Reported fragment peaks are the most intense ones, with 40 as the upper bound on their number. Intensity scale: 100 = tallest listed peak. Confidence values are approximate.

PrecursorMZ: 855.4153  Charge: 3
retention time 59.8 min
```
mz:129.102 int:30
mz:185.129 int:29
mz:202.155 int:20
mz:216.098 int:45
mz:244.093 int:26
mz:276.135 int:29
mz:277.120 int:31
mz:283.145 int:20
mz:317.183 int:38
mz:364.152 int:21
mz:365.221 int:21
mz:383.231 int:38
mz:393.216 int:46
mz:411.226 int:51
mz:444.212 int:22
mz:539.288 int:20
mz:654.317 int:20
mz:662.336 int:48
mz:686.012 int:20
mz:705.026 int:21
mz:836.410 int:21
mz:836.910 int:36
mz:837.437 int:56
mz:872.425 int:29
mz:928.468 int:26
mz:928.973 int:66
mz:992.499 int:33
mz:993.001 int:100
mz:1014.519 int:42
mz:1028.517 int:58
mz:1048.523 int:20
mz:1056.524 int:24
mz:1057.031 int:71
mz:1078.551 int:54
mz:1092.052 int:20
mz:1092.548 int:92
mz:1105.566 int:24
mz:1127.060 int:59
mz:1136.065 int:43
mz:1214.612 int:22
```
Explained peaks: [(836.910, "b14(2+)"), (872.425, "b15(2+)"), (928.973, "b16(2+)"), (993.001, "b17(2+)"), (1028.517, "b18(2+)"), (1057.031, "b19(2+)"), (1092.548, "b20(2+)"), (1136.065, "b21(2+)"), (277.120, "y2-NH3"), (364.152, "y3-NH3"), (1048.523, "b19-NH3(2+)"), (1127.060, "b21-H2O(2+)")]
Peptide: ERDQ(deam)KLSELDDRADALQAGASQF
How sure: weak
Next best: ERDQKLSELDDR(cit)ADALQAGASQF (very weak)

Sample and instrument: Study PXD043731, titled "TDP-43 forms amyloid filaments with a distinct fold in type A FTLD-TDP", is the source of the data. The sample was sourced from Homo sapiens. The study determines cryo-EM structures of assembled TDP-43 filaments from prefrontal cortex of individuals with type A FTLD-TDP. Mass spectrometry of the sarkosyl-insoluble, pronase-treated filament fraction was used to identify post-translational modifications of assembled TDP-43. The two runs are STAGE-tip fractions of chymotryptic digests; there is no control group. Enzymatic digestion was performed using chymotrypsin. Spectra from Orbitrap Eclipse, fragmentation method HCD.